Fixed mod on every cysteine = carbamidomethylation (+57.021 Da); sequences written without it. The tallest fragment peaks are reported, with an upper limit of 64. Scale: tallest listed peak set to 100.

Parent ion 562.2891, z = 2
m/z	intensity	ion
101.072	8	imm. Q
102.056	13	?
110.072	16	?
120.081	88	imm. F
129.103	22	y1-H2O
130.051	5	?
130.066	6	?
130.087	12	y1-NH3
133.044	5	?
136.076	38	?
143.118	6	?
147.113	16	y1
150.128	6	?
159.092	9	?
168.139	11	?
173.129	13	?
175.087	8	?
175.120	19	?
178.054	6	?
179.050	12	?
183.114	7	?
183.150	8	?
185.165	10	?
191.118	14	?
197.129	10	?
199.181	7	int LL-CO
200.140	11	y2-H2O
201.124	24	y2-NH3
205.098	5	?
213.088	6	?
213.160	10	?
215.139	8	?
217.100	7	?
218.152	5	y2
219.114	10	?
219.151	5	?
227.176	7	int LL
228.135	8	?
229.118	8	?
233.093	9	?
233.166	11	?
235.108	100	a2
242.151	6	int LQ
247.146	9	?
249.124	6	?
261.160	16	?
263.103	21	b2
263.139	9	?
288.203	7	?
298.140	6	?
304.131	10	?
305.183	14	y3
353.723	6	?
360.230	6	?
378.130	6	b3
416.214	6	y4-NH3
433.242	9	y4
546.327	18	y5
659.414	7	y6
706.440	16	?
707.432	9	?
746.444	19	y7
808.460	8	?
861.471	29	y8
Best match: DFDSLLQSAK
Probability correct: 0.99
PTMs: none
Chemical formula: C49H78N12O18
Monoisotopic mass: 1122.5557 Da
Precursor mass error: +7.1 ppm
Intensity explained: 51%
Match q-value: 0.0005

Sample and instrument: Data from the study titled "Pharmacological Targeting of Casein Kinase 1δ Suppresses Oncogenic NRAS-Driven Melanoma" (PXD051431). Taxonomy: Homo sapiens. Sample conditions: strain: SK-MEL-103; material: cells; treatment: bait: FLAG-S-NRAS Q61R; extract: tandem affinity purification (anti-FLAG then S-protein). Digestion of the proteins employed trypsin. Run on Q Exactive, fragmented with HCD.